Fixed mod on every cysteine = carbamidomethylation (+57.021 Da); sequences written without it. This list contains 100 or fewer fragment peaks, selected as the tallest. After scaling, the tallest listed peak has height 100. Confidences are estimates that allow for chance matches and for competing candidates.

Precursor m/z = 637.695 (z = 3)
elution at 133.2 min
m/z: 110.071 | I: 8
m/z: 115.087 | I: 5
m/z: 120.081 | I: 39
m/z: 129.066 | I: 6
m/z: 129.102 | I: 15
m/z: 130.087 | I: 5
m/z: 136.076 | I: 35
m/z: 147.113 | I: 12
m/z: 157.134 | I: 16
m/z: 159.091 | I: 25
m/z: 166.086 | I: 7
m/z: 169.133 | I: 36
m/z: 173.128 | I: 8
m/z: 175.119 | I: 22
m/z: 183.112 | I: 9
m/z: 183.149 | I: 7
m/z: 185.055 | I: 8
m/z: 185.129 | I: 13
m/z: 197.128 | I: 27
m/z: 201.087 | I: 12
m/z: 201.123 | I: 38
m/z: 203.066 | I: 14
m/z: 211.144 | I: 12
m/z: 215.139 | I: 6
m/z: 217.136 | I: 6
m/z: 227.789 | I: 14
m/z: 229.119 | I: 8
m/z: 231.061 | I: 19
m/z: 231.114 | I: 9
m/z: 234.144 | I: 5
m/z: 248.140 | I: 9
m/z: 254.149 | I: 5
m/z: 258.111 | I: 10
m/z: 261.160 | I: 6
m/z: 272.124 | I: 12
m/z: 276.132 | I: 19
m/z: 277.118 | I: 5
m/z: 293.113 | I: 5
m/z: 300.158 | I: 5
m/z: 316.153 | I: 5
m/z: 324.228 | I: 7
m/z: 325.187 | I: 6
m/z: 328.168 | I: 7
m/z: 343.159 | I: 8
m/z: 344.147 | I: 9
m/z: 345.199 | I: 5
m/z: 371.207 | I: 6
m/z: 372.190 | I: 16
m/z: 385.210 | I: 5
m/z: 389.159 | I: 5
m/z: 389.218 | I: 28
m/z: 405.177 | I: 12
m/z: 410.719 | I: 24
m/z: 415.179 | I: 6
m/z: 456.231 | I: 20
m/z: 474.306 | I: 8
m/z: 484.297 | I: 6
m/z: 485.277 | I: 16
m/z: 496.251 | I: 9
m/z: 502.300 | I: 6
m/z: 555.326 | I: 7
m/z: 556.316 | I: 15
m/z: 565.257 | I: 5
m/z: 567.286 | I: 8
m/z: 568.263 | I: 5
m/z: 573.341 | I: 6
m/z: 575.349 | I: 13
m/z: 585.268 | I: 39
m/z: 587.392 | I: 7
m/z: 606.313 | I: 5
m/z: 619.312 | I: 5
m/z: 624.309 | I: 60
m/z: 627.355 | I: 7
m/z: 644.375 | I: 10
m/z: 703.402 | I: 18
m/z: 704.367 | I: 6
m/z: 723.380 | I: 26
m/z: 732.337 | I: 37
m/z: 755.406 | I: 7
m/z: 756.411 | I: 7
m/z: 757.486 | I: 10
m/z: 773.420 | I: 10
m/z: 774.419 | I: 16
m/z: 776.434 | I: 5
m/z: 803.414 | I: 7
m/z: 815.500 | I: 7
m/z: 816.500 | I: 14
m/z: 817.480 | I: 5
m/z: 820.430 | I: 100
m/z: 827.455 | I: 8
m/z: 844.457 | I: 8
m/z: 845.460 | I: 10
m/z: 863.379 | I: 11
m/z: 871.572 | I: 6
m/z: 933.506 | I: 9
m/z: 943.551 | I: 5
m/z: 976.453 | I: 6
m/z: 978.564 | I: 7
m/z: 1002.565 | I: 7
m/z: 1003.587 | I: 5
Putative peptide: QEGLSAPLLWLQSSLIR
Reliability: 0.90
Modifications: none | Molecular formula: C87H143N23O25 | Theoretical neutral mass: 1910.0625 Da | Residues the ladder does not order: Q1-E2, G3-L9, S13-I16
Peak annotations: 159.09 is Imm-W, 175.12 is y1, 258.11 is b2, 568.26 is b6-H2O, 575.35 is y5, 703.40 is y6, 816.50 is y7, 1002.57 is y8

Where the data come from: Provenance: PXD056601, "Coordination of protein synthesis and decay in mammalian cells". Derived from Mus musculus. Digest: trypsin. These are HCD spectra acquired on Orbitrap Exploris 480.